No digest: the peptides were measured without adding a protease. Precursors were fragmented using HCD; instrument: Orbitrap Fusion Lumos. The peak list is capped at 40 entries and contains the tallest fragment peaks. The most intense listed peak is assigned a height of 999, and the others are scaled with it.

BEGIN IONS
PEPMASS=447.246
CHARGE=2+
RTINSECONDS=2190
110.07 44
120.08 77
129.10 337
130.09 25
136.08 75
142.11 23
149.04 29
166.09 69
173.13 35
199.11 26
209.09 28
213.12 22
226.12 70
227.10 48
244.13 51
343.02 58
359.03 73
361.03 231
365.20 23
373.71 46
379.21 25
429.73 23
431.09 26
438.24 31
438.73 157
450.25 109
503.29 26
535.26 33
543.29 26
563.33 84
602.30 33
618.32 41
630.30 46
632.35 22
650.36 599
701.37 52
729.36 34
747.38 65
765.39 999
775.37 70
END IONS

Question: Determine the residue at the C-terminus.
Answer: Residue: phenylalanine (F).

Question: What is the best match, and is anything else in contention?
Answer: KDSLARGF
Chance of being right: 99%
Other candidates: none

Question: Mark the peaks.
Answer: {"120.08": "immonium F", "166.09": "y1", "226.12": "b2-H2O", "227.10": "b2-NH3", "244.13": "b2", "379.21": "y3", "438.24": "precursor-H2O 2+", "438.73": "precursor-NH3 2+", "450.25": "y4", "563.33": "y5", "632.35": "y6-H2O", "650.36": "y6", "747.38": "y7-H2O", "765.39": "y7"}

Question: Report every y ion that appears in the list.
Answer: y1, y3, y4, y5, y6 and y7.